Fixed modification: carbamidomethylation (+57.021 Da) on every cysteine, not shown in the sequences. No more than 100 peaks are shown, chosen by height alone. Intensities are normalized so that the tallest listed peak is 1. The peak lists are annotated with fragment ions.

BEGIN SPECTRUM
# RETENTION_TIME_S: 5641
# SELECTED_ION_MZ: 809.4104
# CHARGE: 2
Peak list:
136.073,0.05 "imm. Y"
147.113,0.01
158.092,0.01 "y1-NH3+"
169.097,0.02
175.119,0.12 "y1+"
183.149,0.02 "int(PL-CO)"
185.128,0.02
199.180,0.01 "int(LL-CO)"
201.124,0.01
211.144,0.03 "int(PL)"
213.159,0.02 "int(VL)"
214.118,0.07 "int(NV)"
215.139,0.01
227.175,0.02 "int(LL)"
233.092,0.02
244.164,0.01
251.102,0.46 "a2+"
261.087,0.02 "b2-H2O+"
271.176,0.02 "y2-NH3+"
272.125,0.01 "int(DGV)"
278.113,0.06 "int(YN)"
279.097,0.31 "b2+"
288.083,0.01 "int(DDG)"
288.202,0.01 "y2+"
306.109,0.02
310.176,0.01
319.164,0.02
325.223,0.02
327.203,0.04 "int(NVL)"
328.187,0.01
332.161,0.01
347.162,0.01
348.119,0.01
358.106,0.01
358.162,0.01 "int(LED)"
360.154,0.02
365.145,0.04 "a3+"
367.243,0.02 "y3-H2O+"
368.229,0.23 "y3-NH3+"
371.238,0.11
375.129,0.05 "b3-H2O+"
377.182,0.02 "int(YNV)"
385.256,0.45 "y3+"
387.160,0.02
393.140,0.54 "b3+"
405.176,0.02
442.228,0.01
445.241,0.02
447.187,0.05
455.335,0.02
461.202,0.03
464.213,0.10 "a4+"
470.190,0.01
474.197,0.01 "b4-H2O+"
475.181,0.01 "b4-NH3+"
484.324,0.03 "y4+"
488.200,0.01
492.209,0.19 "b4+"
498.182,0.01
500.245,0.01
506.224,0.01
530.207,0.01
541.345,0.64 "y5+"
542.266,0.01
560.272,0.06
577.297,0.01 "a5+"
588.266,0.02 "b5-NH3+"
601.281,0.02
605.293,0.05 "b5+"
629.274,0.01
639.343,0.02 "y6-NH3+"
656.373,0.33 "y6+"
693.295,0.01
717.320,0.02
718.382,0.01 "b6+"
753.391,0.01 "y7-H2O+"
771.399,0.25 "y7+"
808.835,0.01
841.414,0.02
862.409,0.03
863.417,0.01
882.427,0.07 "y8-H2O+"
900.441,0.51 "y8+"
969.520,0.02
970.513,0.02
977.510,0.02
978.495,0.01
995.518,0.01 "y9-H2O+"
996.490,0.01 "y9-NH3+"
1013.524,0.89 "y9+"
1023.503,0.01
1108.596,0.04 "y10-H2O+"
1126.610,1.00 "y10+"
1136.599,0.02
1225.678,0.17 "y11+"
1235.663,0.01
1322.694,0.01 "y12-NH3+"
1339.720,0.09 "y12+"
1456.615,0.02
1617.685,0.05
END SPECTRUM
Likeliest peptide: DYNVLLEDDGVPLR (high, 99%)
PTMs: none | Elemental formula: C71H112N18O25 | Mass error: +1.0 ppm | Bonds covered: 12 of 13 | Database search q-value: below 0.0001 | Stretches of unproven order: D1-Y2

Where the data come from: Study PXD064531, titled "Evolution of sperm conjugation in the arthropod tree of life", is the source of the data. Conditions of this sample: organism: Cuerna striata; material: spermatostyles (pooled from several males); extract: SDS-PAGE gel slice, in-gel tryptic digest; fraction: gel slice 4. Digestion was done with trypsin. Measurements were performed with Orbitrap Fusion Lumos as the instrument.